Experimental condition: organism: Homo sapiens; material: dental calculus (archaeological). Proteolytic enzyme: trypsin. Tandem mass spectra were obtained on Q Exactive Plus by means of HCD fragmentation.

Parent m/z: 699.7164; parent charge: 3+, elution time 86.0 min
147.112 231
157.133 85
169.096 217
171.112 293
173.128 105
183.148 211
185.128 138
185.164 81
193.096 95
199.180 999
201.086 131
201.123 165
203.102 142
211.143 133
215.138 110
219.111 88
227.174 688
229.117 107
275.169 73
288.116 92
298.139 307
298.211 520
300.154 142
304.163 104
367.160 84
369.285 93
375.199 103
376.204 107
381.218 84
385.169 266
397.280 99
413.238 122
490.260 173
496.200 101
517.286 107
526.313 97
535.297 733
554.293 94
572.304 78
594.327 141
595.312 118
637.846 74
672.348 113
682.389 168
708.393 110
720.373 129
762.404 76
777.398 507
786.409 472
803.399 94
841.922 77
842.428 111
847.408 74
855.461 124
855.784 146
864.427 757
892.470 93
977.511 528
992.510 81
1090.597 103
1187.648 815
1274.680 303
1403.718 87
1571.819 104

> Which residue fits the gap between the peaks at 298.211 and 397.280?
Gap 99.069: valine (V), residue mass 99.068.

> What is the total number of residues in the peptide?
21 residues in total.

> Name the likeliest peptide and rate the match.
IIAVEPAESPILSGGQPGPHK
Estimated confidence: 99%

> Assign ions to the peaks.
[(147.112, "y1"), (157.133, "int(IA-CO)"), (169.096, "int(PA)"), (171.112, "int(AV)"), (173.128, "int(LS-CO)"), (183.148, "int(PI-CO)"), (185.128, "int(IA)"), (199.180, "a2"), (201.086, "int(AE)"), (201.123, "int(LS)"), (211.143, "int(PI)"), (227.174, "b2"), (229.117, "int(VE)"), (288.116, "int(AES)"), (298.139, "int(EPA)"), (298.211, "b3"), (300.154, "int(AVE)"), (369.285, "a4"), (381.218, "y3"), (385.169, "int(PAES)"), (397.280, "b4"), (413.238, "int(IAVE)"), (535.297, "y5"), (594.327, "y12²⁺"), (637.846, "y13²⁺"), (720.373, "y7"), (777.398, "y8"), (786.409, "y16²⁺"), (841.922, "y17-H2O²⁺"), (842.428, "y17-H2O²⁺+i"), (847.408, "y9-NH3"), (864.427, "y9"), (892.470, "b9-H2O"), (977.511, "y10"), (1090.597, "y11"), (1187.648, "y12"), (1274.680, "y13"), (1403.718, "y14"), (1571.819, "y16")]

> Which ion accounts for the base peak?
The signal at m/z 199.180 corresponds to a2, namely the first 2 residues (II), charge 1+, minus CO.

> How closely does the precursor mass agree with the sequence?
m/z (calc) = 699.7161; error = +0.4 ppm.

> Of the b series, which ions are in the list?
b2, b3 and b4.

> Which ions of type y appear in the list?
y1, y3, y5, y7, y8, y9, y10, y11, y12, y13, y14 and y16.